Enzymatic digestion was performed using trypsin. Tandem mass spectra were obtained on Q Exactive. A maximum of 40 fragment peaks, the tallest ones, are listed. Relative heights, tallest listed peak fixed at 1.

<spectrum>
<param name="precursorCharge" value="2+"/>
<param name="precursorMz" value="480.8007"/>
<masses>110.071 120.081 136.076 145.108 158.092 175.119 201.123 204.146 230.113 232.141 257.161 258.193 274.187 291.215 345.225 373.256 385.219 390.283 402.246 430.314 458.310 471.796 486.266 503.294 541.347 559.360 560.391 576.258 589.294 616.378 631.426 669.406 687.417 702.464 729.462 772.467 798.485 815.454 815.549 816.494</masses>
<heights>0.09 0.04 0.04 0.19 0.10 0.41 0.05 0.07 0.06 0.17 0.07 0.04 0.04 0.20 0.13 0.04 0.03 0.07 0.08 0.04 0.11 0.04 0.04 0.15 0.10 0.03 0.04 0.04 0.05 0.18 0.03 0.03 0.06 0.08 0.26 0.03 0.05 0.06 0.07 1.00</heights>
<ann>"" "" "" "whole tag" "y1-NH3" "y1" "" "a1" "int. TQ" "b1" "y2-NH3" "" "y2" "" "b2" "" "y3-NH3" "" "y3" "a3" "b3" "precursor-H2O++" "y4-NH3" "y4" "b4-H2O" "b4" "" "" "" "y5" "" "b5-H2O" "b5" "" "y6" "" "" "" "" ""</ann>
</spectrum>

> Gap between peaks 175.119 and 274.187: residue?
For a gap of 99.068, the match is valine (V), with residue mass 99.068.

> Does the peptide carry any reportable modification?
Yes. Modification(s): an iTRAQ 4-plex tag on the N-terminus.

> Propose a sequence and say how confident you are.
[iTRAQ4plex]-SLLTQVR
P(correct): 0.99
Other possibilities: -

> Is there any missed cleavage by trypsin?
No, none.